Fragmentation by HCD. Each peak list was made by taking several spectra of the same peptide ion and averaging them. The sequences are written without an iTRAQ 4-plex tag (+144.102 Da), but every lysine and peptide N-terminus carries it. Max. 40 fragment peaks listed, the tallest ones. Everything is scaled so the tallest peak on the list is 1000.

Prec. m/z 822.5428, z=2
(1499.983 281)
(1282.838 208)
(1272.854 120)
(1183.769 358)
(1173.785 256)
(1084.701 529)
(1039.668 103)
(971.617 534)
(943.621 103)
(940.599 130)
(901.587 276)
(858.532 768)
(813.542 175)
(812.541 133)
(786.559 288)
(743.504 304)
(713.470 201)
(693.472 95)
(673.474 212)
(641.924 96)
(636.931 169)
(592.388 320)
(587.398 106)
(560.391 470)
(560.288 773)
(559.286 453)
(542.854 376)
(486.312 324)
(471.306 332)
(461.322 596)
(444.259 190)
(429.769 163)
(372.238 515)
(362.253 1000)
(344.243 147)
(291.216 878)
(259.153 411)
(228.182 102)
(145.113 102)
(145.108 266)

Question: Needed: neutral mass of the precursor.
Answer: Neutral mass: 1643.071 Da; formula: (m/z − 1.00728) × 2.

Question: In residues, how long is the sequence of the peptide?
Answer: A total of 11 residues.

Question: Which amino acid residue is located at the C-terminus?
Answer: Lysine, symbol K.

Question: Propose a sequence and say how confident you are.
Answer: NIVKDLIVVAK
Conf.: high
Next best: none close

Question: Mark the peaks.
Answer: 291.22 [y1 +K], 362.25 [y2 +A], 461.32 [y3 +V], 560.39 [y4 +V], 673.47 [y5 +I], 786.56 [y6 +L], 901.59 [y7 +D], 1173.79 [y8 +K], 587.40 [y8++], 1272.85 [y9 +V], 636.93 [y9++], 693.47 [y10++ +I], 259.15 [b1 +N], 372.24 [b2 +I], 471.31 [b3 +V], 743.50 [b4 +K], 858.53 [b5 +D], 429.77 [b5++], 971.62 [b6 +L], 486.31 [b6++], 1084.70 [b7 +I], 542.85 [b7++], 1183.77 [b8 +V], 592.39 [b8++], 1282.84 [b9 +V], 641.92 [b9++], 344.24 [a2], 943.62 [a6], 813.54 [p-H2O++], 145.11 [cleaved tag]

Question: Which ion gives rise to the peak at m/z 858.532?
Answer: The signal at m/z 858.532 corresponds to b5, namely the first 5 residues (NIVKD), charge 1+.

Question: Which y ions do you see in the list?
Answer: y1, y2, y3, y4, y5, y6, y7, y8, y9 and y10.

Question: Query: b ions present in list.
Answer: b1, b2, b3, b4, b5, b6, b7, b8 and b9.